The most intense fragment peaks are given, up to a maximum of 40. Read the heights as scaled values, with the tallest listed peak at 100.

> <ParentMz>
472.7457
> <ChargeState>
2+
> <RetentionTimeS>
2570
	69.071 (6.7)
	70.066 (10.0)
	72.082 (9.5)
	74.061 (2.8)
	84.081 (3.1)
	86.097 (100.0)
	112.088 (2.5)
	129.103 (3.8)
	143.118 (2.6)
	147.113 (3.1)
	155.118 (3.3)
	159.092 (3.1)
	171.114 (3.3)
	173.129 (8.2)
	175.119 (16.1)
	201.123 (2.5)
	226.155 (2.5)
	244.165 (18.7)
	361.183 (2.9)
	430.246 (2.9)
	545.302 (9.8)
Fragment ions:
* 147.113 = y1
* 244.165 = y2
* 430.246 = y3
* 171.114 = b2
* 129.103 = y1-H2O
* 226.155 = y2-H2O
* 143.118 = a2
* 70.066 = immonium P
* 74.061 = immonium T
* 84.081 = immonium K-NH3
* 86.097 = immonium L/I
* 159.092 = immonium W
Sequences that fit:
1) IGNTEWPK: confident
PTMs: none
Elemental formula: C43H65N11O13
Calculated mass: 943.4763 Da
Matched intensity: 72%
Backbone bonds with an ion: 4 of 7
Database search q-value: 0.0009
Precursor neutral mass: 943.477 Da

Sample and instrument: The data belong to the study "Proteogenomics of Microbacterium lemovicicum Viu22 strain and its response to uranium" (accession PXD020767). The sample comes from Microbacterium sp. LEw-1055. Recorded for this sample: strain: Viu22. Protein cleavage by trypsin. Spectra were acquired on Q Exactive HF.